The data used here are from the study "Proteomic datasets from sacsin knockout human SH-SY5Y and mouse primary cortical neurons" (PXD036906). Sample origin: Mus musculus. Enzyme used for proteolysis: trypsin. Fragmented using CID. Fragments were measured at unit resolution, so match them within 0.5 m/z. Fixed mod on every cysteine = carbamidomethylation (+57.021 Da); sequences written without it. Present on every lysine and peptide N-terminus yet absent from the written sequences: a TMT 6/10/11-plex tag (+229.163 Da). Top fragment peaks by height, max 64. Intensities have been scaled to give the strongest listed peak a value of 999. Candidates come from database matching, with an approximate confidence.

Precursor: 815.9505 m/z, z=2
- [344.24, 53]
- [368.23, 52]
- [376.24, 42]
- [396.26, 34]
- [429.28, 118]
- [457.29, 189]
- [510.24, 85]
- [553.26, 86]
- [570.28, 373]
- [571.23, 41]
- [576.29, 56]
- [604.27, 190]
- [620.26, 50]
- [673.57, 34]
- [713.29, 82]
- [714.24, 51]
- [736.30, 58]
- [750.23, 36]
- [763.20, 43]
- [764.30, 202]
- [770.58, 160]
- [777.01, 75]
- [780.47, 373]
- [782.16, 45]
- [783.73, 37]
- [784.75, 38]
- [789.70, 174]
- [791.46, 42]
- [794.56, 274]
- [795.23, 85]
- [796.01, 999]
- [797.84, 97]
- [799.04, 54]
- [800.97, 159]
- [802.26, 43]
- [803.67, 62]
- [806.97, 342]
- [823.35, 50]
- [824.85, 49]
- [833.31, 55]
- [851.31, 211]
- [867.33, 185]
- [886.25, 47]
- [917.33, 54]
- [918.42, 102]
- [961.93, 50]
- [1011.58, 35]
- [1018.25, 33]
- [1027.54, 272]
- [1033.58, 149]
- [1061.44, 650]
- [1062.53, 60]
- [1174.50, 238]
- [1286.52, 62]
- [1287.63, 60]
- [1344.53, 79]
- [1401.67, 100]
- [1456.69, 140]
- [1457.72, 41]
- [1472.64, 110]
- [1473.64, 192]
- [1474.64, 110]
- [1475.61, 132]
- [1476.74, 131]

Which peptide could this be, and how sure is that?
GGLFCSPLPGAGLR
Certainty: 99%

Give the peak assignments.
b8 at 1061.44; y8 at 780.47; y6 at 570.28; parent-H2O(2+) at 806.97; y10 at 1027.54; y11 at 1174.50; b6 at 851.31; b5 at 764.30; b4 at 604.27; b3 at 457.29; y9 at 867.33; b13 at 1456.69; a3 at 429.28; y6-NH3 at 553.26; y13 at 1344.53; b11 at 1286.52; b8 13C at 1062.53; a5 at 736.30; a4 at 576.29; b6-H2O at 833.31; b2 at 344.24; a6 at 823.35; y6 13C at 571.23; b13 13C at 1457.72

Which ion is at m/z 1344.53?
m/z 1344.53 represents y13, namely the last 13 residues (GLFCSPLPGAGLR), charge 1+.

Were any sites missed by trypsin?
Missed sites: 0.